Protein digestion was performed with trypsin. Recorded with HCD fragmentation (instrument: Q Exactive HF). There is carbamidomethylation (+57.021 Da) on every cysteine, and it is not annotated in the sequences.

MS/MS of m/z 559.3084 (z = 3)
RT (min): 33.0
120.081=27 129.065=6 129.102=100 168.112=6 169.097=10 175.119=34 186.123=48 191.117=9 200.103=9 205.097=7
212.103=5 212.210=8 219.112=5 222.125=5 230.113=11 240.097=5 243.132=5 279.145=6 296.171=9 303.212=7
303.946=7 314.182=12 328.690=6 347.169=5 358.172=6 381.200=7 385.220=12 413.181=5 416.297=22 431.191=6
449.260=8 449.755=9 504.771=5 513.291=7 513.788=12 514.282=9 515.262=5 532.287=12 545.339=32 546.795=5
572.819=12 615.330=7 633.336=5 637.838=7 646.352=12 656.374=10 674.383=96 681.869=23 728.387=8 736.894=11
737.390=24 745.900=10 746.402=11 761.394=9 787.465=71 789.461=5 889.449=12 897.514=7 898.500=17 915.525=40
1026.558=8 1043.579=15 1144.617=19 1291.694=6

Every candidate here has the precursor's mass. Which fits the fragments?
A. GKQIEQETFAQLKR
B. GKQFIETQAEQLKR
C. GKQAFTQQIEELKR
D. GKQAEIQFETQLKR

Choose C, GKQAFTQQIEELKR. The matched b and y ions number 7 for A, 7 for B, 21 for C and 10 for D.

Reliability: high
Interpreted peaks: {"175.119": "y1 +R", "303.212": "y2 +K", "416.297": "y3 +L", "545.339": "y4 +E", "674.383": "y5 +E", "787.465": "y6 +I", "915.525": "y7 +Q", "1043.579": "y8 +Q", "572.819": "y9^2 +T", "1291.694": "y10 +F", "646.352": "y10^2", "681.869": "y11^2 +A", "745.900": "y12^2 +Q", "186.123": "b2 +GK", "314.182": "b3 +Q", "385.220": "b4 +A", "532.287": "b5 +F", "633.336": "b6 +T", "761.394": "b7 +Q", "381.200": "b7^2", "889.449": "b8 +Q", "656.374": "y5-H2O", "328.690": "y5-H2O^2", "897.514": "y7-H2O", "898.500": "y7-NH3", "449.260": "y7-H2O^2", "449.755": "y7-NH3^2", "1026.558": "y8-NH3", "513.291": "y8-H2O^2", "637.838": "y10-NH3^2", "736.894": "y12-H2O^2", "737.390": "y12-NH3^2", "168.112": "b2-H2O", "169.097": "b2-NH3", "296.171": "b3-H2O", "514.282": "b5-H2O", "515.262": "b5-NH3", "191.117": "int(AF-CO)", "200.103": "int(QA)", "212.103": "int(TQ-H2O)", "219.112": "int(AF)", "230.113": "int(TQ)", "243.132": "int(IE)", "347.169": "int(QAF)", "358.172": "int(TQQ)", "120.081": "imm F", "746.402": "y12^2 isotope"}